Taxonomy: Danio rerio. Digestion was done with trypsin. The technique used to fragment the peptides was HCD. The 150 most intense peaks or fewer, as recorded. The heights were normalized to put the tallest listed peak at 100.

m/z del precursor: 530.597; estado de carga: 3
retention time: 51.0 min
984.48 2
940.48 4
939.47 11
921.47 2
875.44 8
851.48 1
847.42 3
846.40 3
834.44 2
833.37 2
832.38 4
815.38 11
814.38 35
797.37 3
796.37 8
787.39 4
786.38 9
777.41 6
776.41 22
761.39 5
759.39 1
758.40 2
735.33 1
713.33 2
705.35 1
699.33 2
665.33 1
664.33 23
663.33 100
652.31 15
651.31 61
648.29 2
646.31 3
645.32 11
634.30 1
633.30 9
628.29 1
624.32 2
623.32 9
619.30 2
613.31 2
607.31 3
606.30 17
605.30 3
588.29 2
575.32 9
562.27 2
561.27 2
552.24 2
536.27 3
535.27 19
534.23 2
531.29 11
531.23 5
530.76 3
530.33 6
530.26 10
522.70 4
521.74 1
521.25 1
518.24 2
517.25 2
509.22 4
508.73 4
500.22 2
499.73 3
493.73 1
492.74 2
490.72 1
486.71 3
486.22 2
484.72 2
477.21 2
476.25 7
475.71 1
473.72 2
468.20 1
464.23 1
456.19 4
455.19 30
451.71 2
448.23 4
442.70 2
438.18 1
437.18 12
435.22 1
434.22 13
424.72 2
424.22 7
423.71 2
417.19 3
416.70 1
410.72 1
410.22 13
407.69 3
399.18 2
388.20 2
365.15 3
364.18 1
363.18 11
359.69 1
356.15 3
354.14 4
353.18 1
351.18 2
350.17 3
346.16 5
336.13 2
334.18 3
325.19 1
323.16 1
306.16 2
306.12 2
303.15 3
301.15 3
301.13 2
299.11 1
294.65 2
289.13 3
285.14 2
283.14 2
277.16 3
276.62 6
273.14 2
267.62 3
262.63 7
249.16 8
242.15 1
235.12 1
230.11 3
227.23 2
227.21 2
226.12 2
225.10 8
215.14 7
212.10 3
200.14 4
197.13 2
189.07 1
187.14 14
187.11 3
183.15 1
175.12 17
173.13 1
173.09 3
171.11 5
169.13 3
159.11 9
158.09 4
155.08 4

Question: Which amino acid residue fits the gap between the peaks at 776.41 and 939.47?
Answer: They sit 163.06 apart, and that matches tyrosine (Y) (residue mass 163.06).

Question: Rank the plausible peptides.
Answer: HSETPVYLGATAGMR
How sure: 0.99

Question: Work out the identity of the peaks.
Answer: [(155.08, "int(AT-H2O)"), (158.09, "y1-NH3"), (169.13, "int(PV-CO)"), (171.11, "int(LG)"), (173.09, "int(AT)"), (175.12, "y1"), (189.07, "int(GM)"), (197.13, "int(PV)"), (212.10, "int(GAT-H2O)"), (225.10, "b2"), (230.11, "int(GAT)"), (242.15, "int(LGA)"), (249.16, "int(YL-CO)"), (267.62, "b5-H2O++"), (276.62, "b5++"), (277.16, "int(YL)"), (289.13, "y2-NH3"), (294.65, "y6-H2O++"), (306.16, "y2"), (323.16, "y7-H2O++"), (334.18, "int(YLG)"), (336.13, "b3-H2O"), (346.16, "y3-NH3"), (354.14, "b3"), (363.18, "y3"), (364.18, "y3 isotope"), (407.69, "b7++"), (417.19, "y4-NH3"), (434.22, "y4"), (435.22, "y4 isotope"), (437.18, "b4-H2O"), (438.18, "b4-H2O isotope"), (455.19, "b4"), (456.19, "b4 isotope"), (464.23, "b8++"), (492.74, "b9++"), (517.25, "y5-H2O"), (518.24, "y5-NH3"), (534.23, "b5-H2O"), (535.27, "y5"), (536.27, "y5 isotope"), (552.24, "b5"), (588.29, "y6-H2O"), (605.30, "b12-H2O++"), (606.30, "y6"), (607.31, "y6 isotope"), (623.32, "a6"), (624.32, "a6 isotope"), (633.30, "b6-H2O"), (634.30, "b6-H2O isotope"), (645.32, "y7-H2O"), (651.31, "b6"), (652.31, "b6 isotope"), (663.33, "y7"), (664.33, "y7 isotope"), (665.33, "y7 2nd isotope"), (699.33, "b14-H2O++"), (758.40, "y8-H2O"), (759.39, "y8-NH3"), (776.41, "y8"), (777.41, "y8 isotope"), (786.38, "a7"), (787.39, "a7 isotope"), (796.37, "b7-H2O"), (797.37, "b7-H2O isotope"), (814.38, "b7"), (815.38, "b7 isotope"), (921.47, "y9-H2O"), (939.47, "y9"), (940.48, "y9 isotope"), (984.48, "b9")]
Probably co-isolated: SVNWVTAER/2 at m/z 531.27, with b2 187.11, b3 301.15, y4 476.25, y5 575.32, y6 761.39, y7 875.44